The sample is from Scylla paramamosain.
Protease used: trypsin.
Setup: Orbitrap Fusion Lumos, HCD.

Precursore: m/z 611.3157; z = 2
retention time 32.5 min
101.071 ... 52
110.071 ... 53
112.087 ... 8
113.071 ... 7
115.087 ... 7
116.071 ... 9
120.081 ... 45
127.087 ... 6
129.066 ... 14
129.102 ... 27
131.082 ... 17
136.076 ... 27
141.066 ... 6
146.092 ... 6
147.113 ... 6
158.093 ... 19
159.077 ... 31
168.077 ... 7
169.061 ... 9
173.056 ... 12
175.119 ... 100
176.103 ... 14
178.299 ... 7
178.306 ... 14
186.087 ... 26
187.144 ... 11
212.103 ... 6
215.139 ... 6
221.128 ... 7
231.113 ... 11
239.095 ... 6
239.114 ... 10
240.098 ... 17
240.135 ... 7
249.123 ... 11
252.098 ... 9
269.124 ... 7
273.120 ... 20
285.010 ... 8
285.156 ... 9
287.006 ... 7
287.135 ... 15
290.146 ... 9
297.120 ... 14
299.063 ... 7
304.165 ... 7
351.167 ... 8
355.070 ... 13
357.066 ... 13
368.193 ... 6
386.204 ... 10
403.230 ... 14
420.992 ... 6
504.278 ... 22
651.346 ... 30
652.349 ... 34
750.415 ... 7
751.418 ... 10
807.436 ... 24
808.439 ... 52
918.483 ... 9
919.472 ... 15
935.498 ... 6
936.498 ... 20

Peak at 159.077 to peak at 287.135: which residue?
The spacing of 128.058 matches glutamine (Q), whose residue mass is 128.059.

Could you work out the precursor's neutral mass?
1220.617 Da = 2 × (m/z − 1.00728).

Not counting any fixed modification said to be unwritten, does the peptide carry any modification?
No.

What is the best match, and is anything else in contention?
TGQQGVFTLDR
Confidence: 99%
Alternatives: -

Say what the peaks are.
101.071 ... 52 imm. Q
110.071 ... 53 ?
112.087 ... 8 imm. R-NH3
113.071 ... 7 ?
115.087 ... 7 ?
116.071 ... 9 ?
120.081 ... 45 imm. F
127.087 ... 6 ?
129.066 ... 14 ?
129.102 ... 27 ?
131.082 ... 17 a(2)
136.076 ... 27 ?
141.066 ... 6 b(2)-H2O
146.092 ... 6 ?
147.113 ... 6 ?
158.093 ... 19 y(1)-NH3
159.077 ... 31 b(2)
168.077 ... 7 ?
169.061 ... 9 ?
173.056 ... 12 ?
175.119 ... 100 y(1)
176.103 ... 14 ?
178.299 ... 7 ?
178.306 ... 14 ?
186.087 ... 26 ?
187.144 ... 11 ?
212.103 ... 6 ?
215.139 ... 6 ?
221.128 ... 7 ?
231.113 ... 11 ?
239.095 ... 6 ?
239.114 ... 10 ?
240.098 ... 17 ?
240.135 ... 7 ?
249.123 ... 11 ?
252.098 ... 9 ?
269.124 ... 7 b(3)-H2O
273.120 ... 20 y(2)-NH3
285.010 ... 8 ?
285.156 ... 9 internal QGV
287.006 ... 7 ?
287.135 ... 15 b(3)
290.146 ... 9 y(2)
297.120 ... 14 ?
299.063 ... 7 ?
304.165 ... 7 internal GVF
351.167 ... 8 ?
355.070 ... 13 ?
357.066 ... 13 ?
368.193 ... 6 ?
386.204 ... 10 y(3)-NH3
403.230 ... 14 y(3)
420.992 ... 6 ?
504.278 ... 22 y(4)
651.346 ... 30 y(5)
652.349 ... 34 ?
750.415 ... 7 y(6)
751.418 ... 10 ?
807.436 ... 24 y(7)
808.439 ... 52 ?
918.483 ... 9 ?
919.472 ... 15 ?
935.498 ... 6 y(8)
936.498 ... 20 ?